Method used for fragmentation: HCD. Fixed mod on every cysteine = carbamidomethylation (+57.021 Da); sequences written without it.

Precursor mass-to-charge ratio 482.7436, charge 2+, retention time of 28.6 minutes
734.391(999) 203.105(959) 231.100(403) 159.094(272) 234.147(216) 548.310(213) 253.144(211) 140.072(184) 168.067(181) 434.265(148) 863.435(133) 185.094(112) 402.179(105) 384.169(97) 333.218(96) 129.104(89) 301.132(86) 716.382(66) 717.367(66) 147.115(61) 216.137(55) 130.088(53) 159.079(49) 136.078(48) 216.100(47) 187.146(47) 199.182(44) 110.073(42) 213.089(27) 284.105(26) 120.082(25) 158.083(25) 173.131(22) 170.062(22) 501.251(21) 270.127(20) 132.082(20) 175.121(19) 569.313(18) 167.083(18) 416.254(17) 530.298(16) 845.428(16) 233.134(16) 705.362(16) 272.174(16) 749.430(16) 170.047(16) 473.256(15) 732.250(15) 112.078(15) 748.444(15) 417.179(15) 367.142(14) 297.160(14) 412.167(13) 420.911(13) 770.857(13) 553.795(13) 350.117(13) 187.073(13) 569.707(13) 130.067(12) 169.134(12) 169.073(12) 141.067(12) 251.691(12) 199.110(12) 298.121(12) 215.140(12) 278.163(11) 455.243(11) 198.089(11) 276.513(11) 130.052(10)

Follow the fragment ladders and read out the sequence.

The 2+ precursor at m/z 482.7436 corresponds to a neutral mass of 963.473 Da.

Starting from water plus a proton (19.018), the y series reads from the C-terminus:
y1 147.115: +128.097 = K
y2 234.147: +87.032 = S
y3 333.218: +99.071 = V
y4 434.265: +101.047 = T
y5 548.310: +114.045 = N
y6 734.391: +186.081 = W
y7 863.435: +129.044 = E
Remainder from the last y ion to MH+: 101.04 = T

The b ladder begins at 1.007 (a proton) and is read from the N-terminus:
b2 231.100: +230.093 = a gap that could be E + T, or M + V
b3 417.179: +186.079 = W

The match is TEWNTVSK (calculated mass 963.466 Da).

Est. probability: 0.99
Peaks accounted for:
| m/z | ion |
|---|---|
| 147.115 | y1 +K |
| 234.147 | y2 +S |
| 333.218 | y3 +V |
| 434.265 | y4 +T |
| 548.310 | y5 +N |
| 734.391 | y6 +W |
| 863.435 | y7 +E |
| 231.100 | b2 +TE |
| 417.179 | b3 +W |
| 129.104 | y1-18 |
| 130.088 | y1-17 |
| 216.137 | y2-18 |
| 416.254 | y4-18 |
| 530.298 | y5-18 |
| 716.382 | y6-18 |
| 717.367 | y6-17 |
| 845.428 | y7-18 |
| 213.089 | b2-18 |
| 203.105 | a2 |
| 198.089 | internal NT-18 |
| 216.100 | internal NT |
| 301.132 | internal WN |
| 384.169 | internal WNT-18 |
| 402.179 | internal WNT |
| 501.251 | internal WNTV |
| 159.094 | imm W |